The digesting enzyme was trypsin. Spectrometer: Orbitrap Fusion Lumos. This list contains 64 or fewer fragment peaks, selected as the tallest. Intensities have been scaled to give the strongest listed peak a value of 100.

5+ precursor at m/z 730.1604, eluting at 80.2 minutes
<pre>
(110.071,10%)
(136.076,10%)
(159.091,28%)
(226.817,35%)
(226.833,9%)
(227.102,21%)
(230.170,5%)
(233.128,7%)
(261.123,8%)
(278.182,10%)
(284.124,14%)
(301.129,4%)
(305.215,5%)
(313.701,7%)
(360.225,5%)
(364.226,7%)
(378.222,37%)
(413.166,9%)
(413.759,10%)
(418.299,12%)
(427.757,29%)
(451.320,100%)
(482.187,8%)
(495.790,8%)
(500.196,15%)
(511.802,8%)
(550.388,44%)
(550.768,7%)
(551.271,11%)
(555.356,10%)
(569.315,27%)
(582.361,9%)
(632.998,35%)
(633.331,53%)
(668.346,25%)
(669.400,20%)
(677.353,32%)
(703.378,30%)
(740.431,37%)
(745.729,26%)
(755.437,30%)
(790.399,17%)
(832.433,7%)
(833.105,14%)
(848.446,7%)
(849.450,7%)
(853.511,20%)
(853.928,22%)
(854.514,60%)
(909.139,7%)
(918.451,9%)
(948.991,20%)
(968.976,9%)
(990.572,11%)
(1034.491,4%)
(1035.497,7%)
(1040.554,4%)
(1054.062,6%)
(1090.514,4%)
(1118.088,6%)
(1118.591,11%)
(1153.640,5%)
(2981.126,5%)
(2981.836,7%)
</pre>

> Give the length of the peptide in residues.
27 amino acid residues.

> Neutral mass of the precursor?
Neutral mass = 5 × (m/z − 1.00728) = 3645.766 Da.

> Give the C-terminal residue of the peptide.
K = lysine.

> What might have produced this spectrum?
1. [+304.2071]-IHAEVPADESPEMTEGYEGFYHLASMK[+304.2071] 99%

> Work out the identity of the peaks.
{"110.07": "imm. H", "136.08": "imm. Y", "227.10": "internal-PE", "278.18": "b2++", "284.12": "internal-PAD", "301.13": "internal-YH", "305.22": "intact tag", "313.70": "b3++", "378.22": "b4++", "413.17": "internal-PADE", "418.30": "b1", "427.76": "b5++", "451.32": "y1", "495.79": "y6++", "500.20": "internal-PADES", "511.80": "b7++", "555.36": "b2", "569.32": "b8++", "582.36": "y2", "668.35": "b10-H2O++", "677.35": "b10++", "740.43": "y4", "755.44": "b4", "790.40": "b12++", "853.51": "y5", "853.93": "y12++", "854.51": "b5", "918.45": "y13++", "968.98": "y14++", "990.57": "y6", "1034.49": "y15++", "1153.64": "y7"}

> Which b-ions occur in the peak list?
b1, b2, b3, b4, b5, b7, b8, b10 and b12.